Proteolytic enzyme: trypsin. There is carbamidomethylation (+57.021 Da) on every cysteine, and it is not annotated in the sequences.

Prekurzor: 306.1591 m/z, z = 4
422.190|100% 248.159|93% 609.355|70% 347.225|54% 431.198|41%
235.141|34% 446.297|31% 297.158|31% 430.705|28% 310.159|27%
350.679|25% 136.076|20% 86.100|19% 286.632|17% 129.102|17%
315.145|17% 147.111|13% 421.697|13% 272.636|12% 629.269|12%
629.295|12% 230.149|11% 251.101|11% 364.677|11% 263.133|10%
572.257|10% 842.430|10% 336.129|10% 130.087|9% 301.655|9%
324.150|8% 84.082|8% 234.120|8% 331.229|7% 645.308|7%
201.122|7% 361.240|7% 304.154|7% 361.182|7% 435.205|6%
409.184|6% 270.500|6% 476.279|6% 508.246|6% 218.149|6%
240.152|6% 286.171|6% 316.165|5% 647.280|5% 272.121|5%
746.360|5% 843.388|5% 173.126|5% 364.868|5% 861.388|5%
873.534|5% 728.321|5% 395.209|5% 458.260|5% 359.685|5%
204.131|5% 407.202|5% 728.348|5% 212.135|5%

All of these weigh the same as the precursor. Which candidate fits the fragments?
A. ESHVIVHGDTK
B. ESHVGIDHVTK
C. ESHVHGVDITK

Option C, ESHVHGVDITK.

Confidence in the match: 0.99
Peak labels: 84.082 = imm. K-NH3, 129.102 = y1-H2O+, 130.087 = y1-NH3+, 147.111 = y1+, 230.149 = y2-H2O+, 248.159 = y2+, 286.632 = b5-H2O++, 301.655 = p-H2O++++, 315.145 = b6-H2O++, 324.150 = b6++, 336.129 = b3-H2O+, 361.240 = y3+, 364.677 = b7-H2O++, 364.868 = y10+++, 409.184 = internal-HGVD, 422.190 = b8-H2O++, 431.198 = b8++, 435.205 = b4-H2O+, 458.260 = y4-H2O+, 476.279 = y4+, 572.257 = b5-H2O+, 629.269 = b6-H2O+, 647.280 = b6+, 728.348 = b7-H2O+, 746.360 = b7+, 843.388 = b8-H2O+, 861.388 = b8+